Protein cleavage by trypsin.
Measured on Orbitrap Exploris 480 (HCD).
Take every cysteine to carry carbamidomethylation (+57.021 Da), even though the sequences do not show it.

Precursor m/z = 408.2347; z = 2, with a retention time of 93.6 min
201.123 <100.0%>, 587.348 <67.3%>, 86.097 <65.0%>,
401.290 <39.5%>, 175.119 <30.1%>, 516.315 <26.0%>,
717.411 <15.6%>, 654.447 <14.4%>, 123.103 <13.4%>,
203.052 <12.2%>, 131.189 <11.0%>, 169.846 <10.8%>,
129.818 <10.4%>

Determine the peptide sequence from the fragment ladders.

From precursor m/z 408.2347 and charge 2+, the neutral mass comes to 814.455 Da.

y series read C-terminus first; origin at water plus a proton (19.018):
y1 175.119: +156.101 = R
y3 401.290: +226.171 = possibly L/I + L/I
y4 516.315: +115.025 = D
y5 587.348: +71.033 = A
Delta mass, final y ion to intact peptide (MH+): 228.11 = a gap consistent with D + L/I, or E + V

Reading, N- to C-terminus: <gap 228.11>AD<gap 226.171>R (unresolved stretches are given as masses).

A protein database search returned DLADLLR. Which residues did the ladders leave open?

DL weighs 228.111, for the gap of 228.11.
LL weighs 226.168, for the gap of 226.171.
Total: 814.455 Da calculated, 814.455 Da from the precursor.

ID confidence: 95%
Annotated peaks: 175.119 is y1+; 401.290 is y3+; 516.315 is y4+; 587.348 is y5+; 201.123 is a2+; 86.097 is L/I immonium